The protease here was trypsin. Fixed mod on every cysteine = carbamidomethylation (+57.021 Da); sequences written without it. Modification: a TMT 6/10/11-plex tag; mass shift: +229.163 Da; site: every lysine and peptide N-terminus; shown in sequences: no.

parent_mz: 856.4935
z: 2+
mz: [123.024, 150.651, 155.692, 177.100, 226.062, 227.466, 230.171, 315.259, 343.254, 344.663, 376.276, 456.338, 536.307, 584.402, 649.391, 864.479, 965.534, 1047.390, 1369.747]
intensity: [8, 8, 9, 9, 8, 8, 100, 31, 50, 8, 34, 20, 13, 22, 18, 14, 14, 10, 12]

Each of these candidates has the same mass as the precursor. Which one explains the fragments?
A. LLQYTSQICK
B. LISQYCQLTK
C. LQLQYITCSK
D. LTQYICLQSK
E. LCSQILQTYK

Candidate A: LLQYTSQICK.

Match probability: 99%
Peak labels:
m/z 376.28: y1
m/z 536.31: y2
m/z 649.39: y3
m/z 864.48: y5
m/z 965.53: y6
m/z 1369.75: y9
m/z 343.25: b1
m/z 456.34: b2
m/z 584.40: b3
m/z 315.26: a1
m/z 230.17: cleaved tag